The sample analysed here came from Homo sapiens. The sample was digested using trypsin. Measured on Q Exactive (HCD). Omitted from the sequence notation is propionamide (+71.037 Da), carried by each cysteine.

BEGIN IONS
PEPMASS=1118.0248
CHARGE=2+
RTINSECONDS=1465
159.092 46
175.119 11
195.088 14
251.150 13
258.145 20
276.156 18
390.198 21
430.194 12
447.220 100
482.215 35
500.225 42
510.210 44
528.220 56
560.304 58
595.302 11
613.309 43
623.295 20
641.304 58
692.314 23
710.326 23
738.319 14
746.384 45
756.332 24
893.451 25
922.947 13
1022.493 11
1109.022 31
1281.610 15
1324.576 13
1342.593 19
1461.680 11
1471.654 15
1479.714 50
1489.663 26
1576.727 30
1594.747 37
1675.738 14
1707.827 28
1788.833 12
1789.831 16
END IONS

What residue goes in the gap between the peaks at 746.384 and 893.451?
Here the gap is 147.067, a match for phenylalanine (F) with its residue mass of 147.068.

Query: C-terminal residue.
Lysine, i.e. K.

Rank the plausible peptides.
EGFGHLS[Formyl]PTGTTEFWLGNEK - 0.90

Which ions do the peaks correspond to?
- 159.09: immonium W
- 195.09: GH internal
- 251.15: HL internal
- 258.15: y2-H2O
- 276.16: y2
- 390.20: y3
- 430.19: y4-NH3
- 447.22: y4
- 500.23: a5
- 510.21: b5-H2O
- 528.22: b5
- 560.30: y5
- 613.31: a6
- 623.30: b6-H2O
- 641.30: b6
- 738.32: b7-H2O
- 746.38: y6
- 756.33: b7
- 893.45: y7
- 922.95: y16++
- 1022.49: y8
- 1109.02: parent-H2O++
- 1281.61: y11
- 1324.58: b13-H2O
- 1342.59: b13
- 1471.65: b14-H2O
- 1479.71: y13
- 1489.66: b14
- 1576.73: y14-H2O
- 1594.75: y14
- 1675.74: b15
- 1707.83: y15
- 1788.83: b16
- 1789.83: b16 M+1

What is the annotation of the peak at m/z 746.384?
The peak at m/z 746.384 is the ion y6, which here means the last 6 residues (WLGNEK), charge 1+.

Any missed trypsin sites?
Count: 0.

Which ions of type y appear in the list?
y2, y3, y4, y5, y6, y7, y8, y11, y13, y14, y15 and y16.